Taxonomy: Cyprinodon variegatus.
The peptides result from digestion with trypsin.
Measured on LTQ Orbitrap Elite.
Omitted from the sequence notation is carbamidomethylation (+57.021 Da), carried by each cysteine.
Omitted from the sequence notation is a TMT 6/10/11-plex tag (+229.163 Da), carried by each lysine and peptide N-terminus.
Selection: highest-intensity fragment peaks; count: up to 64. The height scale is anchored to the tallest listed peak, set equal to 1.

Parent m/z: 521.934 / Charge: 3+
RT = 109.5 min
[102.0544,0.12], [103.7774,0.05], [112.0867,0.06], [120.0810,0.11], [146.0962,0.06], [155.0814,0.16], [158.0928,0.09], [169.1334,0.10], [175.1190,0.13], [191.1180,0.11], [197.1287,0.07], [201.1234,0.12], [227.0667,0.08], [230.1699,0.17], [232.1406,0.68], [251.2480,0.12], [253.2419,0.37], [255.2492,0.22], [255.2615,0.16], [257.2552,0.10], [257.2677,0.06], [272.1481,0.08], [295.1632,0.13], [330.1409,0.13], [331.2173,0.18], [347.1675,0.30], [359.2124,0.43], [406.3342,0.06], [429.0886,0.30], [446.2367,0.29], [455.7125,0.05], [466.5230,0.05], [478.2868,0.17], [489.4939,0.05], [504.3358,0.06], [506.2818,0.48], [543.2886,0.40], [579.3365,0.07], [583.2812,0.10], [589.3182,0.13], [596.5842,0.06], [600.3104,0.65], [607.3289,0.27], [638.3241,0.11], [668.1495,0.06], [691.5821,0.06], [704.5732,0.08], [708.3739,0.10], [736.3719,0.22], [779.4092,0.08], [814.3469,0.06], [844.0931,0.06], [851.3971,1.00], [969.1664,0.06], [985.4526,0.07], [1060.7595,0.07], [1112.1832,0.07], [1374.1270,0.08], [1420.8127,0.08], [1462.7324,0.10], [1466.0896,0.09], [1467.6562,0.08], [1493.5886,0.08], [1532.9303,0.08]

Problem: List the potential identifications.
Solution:
1) EFTEDLGPVDGR, confident

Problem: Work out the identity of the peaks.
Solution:
mz,ion
102.0544,imm E
112.0867,imm R-NH3
120.0810,imm F
155.0814,int(GP)
158.0928,y1-NH3
169.1334,int(PV-CO)
175.1190,y1
197.1287,int(PV)
230.1699,whole tag
232.1406,y2
272.1481,y5^2+
330.1409,y3-NH3
331.2173,a1
347.1675,y3
359.2124,b1
446.2367,y4
478.2868,a2
506.2818,b2
543.2886,y5
579.3365,a3
583.2812,y6-NH3
589.3182,b3-H2O
600.3104,y6
607.3289,b3
708.3739,a4
736.3719,b4
851.3971,b5

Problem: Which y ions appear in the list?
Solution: y1, y2, y3, y4, y5 and y6.

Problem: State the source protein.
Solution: Cellular retinoic acid-binding protein 1 (A0A3Q2C6M3), residues 73 to 84.